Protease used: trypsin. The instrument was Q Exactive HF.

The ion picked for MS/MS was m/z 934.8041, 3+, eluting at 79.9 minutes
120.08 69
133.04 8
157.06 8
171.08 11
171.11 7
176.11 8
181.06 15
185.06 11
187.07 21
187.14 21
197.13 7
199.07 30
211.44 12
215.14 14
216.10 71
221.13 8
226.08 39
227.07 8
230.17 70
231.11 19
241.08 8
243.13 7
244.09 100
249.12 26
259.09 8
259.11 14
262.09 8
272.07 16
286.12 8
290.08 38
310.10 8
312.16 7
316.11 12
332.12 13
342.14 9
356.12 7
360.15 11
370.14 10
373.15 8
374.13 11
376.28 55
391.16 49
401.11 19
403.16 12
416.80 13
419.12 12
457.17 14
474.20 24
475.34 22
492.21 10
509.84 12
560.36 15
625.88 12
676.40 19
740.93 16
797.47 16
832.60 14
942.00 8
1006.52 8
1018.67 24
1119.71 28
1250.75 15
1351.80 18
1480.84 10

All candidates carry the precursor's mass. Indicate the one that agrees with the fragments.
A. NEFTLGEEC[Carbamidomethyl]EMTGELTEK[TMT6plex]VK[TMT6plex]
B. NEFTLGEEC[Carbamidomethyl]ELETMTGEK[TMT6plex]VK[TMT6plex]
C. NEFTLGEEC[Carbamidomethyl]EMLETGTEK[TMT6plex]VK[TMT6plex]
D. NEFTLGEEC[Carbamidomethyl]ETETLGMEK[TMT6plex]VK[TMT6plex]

The answer is B, NEFTLGEEC[Carbamidomethyl]ELETMTGEK[TMT6plex]VK[TMT6plex]. How many b and y ions match? 10 for A, 20 for B, 12 for C and 10 for D.

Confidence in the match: confident
Peak annotations: 120.08 = Imm-F; 133.04 = Imm-C(cam); 171.11 = int. LG; 187.07 = int. GE; 187.14 = int. TL-CO; 197.13 = int. TL-H2O; 215.14 = int. TL; 216.10 = a2; 221.13 = int. FT-CO; 226.08 = b2-H2O; 227.07 = b2-NH3; 230.17 = whole tag; 231.11 = int. FT-H2O; 241.08 = int. EE-H2O; 243.13 = int. EL; 244.09 = b2; 249.12 = int. FT; 259.09 = int. EE; 262.09 = int. EC[Carbamidomethyl]-CO; 272.07 = int. EC[Carbamidomethyl]-H2O; 290.08 = int. EC[Carbamidomethyl]; 316.11 = int. GEE; 373.15 = b3-H2O; 374.13 = b3-NH3; 376.28 = y1; 391.16 = b3; 401.11 = int. EEC[Carbamidomethyl]-H2O; 403.16 = int. C[Carbamidomethyl]EL; 416.80 = y3++; 419.12 = int. EEC[Carbamidomethyl]; 474.20 = b4-H2O; 475.34 = y2; 492.21 = b4; 509.84 = y5++; 560.36 = y6++; 625.88 = y7++; 676.40 = y8++; 740.93 = y9++; 797.47 = y10++; 832.60 = y3; 942.00 = y12++; 1006.52 = y13++; 1018.67 = y5; 1119.71 = y6; 1250.75 = y7; 1351.80 = y8; 1480.84 = y9